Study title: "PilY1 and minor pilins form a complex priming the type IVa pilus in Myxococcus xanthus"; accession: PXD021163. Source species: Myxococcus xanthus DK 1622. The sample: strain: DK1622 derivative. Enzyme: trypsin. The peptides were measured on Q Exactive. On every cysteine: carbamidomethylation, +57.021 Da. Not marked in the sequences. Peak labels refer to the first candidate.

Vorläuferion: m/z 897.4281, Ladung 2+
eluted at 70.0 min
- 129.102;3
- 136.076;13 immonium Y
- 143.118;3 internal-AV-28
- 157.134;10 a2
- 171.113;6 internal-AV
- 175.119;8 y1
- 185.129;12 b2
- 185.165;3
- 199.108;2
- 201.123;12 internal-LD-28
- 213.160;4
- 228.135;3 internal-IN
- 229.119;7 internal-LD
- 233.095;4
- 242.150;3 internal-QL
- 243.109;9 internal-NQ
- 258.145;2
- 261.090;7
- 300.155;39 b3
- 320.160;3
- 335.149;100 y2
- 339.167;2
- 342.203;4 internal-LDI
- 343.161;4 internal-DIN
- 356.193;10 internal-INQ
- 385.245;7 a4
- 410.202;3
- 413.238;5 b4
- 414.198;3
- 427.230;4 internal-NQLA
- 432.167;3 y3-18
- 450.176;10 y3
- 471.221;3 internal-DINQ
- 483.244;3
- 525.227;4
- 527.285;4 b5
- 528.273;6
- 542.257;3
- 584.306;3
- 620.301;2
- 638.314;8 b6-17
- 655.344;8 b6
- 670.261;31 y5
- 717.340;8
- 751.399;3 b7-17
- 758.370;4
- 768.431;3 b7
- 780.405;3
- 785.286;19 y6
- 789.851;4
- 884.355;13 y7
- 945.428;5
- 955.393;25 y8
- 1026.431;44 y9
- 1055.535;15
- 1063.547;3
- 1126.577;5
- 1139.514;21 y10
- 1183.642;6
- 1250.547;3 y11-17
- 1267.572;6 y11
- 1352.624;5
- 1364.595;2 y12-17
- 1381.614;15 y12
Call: ALDINQLAAVDGYDCR (0.99)
Mods: only the fixed ones; Calculated monoisotopic mass: 1792.8414 Da; Explained intensity: 80%; Bond coverage: 13 of 15; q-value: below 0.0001; Protein: Malate dehydrogenase (mdh, Q6ZZC6); Location: 49-64; Taxon: Myxococcus xanthus